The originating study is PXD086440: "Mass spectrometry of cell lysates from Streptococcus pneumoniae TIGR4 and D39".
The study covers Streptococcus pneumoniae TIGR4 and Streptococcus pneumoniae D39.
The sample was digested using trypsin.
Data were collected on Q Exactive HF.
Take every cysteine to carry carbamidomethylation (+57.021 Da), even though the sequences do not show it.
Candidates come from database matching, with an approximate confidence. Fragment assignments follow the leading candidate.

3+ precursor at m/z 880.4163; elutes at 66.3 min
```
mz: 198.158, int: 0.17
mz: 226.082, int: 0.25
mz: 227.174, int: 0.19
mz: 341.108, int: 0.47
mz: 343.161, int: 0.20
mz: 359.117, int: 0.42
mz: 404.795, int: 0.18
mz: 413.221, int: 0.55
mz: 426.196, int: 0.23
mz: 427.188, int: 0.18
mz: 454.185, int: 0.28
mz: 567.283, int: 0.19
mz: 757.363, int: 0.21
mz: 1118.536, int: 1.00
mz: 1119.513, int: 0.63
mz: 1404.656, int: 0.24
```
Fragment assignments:
mz,ion
413.221,y3 +HTR
757.363,y7
1118.536,y10 +PTY
359.117,b3 +END
226.082,b2-H2O
341.108,b3-H2O
454.185,b4-H2O
567.283,b5-H2O
227.174,int LL
343.161,int NDL
What it could be:
- ENDLLLITADHGNDPTYAGTDHTR (confidence 60%)
Observed mass: 2638.227 Da